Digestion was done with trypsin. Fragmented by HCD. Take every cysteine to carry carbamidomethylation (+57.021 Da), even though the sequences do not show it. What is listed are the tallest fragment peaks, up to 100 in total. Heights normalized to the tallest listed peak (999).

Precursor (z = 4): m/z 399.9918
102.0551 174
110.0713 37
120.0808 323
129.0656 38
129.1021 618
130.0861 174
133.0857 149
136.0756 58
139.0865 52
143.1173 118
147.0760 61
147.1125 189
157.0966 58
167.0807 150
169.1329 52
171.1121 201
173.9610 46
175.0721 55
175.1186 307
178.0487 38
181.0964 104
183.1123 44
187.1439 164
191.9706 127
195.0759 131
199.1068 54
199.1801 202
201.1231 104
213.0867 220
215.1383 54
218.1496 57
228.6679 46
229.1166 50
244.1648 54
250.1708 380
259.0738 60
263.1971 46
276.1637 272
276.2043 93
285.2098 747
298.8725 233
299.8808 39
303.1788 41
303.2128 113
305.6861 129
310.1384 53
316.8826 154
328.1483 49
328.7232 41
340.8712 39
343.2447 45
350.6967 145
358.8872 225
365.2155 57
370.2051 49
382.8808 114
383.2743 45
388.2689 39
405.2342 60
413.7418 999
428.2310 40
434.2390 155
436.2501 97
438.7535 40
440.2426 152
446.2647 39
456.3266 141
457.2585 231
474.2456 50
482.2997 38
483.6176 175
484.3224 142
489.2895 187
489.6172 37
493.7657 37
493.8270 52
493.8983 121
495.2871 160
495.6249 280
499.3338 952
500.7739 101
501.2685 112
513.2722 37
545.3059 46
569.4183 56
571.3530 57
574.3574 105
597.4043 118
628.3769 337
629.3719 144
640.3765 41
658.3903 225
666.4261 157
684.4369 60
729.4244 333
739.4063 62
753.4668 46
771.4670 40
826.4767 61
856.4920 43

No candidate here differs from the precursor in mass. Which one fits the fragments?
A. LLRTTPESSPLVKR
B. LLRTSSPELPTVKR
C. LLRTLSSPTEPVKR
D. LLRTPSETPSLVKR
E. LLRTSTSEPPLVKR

Option C: LLRTLSSPTEPVKR. b and y ions matched: 5 for A, 7 for B, 18 for C, 5 for D and 6 for E.

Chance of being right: 0.99
What each peak is:
* 102.0551 = imm(E)
* 175.1186 = y(1)
* 199.1801 = a(2)
* 250.1708 = y(4)²⁺
* 276.1637 = y(7)³⁺
* 303.2128 = y(2)
* 305.6861 = y(5)-H2O²⁺
* 310.1384 = internal PTE-H2O
* 328.1483 = internal PTE
* 365.2155 = y(6)²⁺
* 383.2743 = b(3)
* 413.7418 = y(7)²⁺
* 456.3266 = a(4)
* 457.2585 = y(8)²⁺
* 484.3224 = b(4)
* 495.2871 = y(13)³⁺
* 495.6249 = y(13)³⁺ iso1
* 499.3338 = y(4)
* 500.7739 = y(9)²⁺
* 597.4043 = b(5)
* 628.3769 = y(5)
* 666.4261 = b(6)-H2O
* 684.4369 = b(6)
* 729.4244 = y(6)
* 753.4668 = b(7)-H2O
* 771.4670 = b(7)
* 826.4767 = y(7)